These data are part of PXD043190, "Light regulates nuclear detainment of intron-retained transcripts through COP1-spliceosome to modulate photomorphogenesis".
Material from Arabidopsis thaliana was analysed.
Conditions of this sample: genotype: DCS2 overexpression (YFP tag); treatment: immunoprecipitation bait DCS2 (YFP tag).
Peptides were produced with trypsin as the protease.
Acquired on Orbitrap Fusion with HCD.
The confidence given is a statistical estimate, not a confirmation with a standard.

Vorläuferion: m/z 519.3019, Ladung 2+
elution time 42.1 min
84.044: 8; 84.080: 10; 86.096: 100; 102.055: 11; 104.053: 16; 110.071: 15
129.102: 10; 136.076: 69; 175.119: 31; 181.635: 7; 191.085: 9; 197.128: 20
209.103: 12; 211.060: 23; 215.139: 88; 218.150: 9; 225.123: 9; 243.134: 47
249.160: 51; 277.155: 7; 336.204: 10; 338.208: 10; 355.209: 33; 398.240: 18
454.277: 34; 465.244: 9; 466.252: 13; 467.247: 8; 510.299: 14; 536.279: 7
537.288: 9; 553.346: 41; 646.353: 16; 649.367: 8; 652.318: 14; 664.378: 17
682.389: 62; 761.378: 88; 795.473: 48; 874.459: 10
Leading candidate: ELLEVVHAK
Assignment confidence: very high
Mods: none
Molecular formula: C47H80N12O14
Mass error: -2.4 ppm
Precursor neutral mass: 1036.589 Da
Peptide ends: one end was not made by the enzyme
Peak labels:
m/z 86.096: L/I immonium
m/z 215.139: a2
m/z 682.389: y6
m/z 795.473: y7
m/z 243.134: b2
m/z 553.346: y5
m/z 454.277: y4
m/z 355.209: y3
m/z 398.240: y7++
m/z 664.378: y6-H2O
m/z 110.071: H immonium
m/z 510.299: p-H2O++
m/z 209.103: internal HA
m/z 102.055: a1
m/z 84.080: K-NH3 immonium
m/z 338.208: b3-H2O
m/z 129.102: y1-H2O
m/z 336.204: internal VVH
m/z 465.244: internal EVVH
m/z 218.150: y2
m/z 225.123: b2-H2O
m/z 467.247: b4-H2O
m/z 84.044: E-H2O immonium